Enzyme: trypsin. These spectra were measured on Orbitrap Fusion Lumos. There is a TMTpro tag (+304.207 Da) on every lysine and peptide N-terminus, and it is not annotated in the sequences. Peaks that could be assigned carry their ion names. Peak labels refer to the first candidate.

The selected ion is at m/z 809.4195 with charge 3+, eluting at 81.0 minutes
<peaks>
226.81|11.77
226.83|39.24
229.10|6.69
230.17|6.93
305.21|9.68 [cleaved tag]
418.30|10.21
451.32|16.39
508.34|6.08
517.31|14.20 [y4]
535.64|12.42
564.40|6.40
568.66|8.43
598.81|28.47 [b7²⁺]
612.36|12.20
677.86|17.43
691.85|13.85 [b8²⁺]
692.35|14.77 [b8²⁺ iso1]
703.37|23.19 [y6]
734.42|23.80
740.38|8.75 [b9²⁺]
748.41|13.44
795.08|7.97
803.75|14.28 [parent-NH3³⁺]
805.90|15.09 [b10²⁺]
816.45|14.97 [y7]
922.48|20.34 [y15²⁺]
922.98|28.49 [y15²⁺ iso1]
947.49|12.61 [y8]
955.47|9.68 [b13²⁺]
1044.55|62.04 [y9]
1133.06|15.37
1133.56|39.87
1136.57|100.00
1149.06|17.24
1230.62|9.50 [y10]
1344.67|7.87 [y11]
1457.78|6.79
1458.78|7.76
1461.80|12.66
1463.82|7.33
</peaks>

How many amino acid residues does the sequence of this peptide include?
The peptide is 17 residues long.

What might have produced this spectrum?
YDRETLNWPMIGEQLTR - 0.99

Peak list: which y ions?
y4, y6, y7, y8, y9, y10, y11 and y15.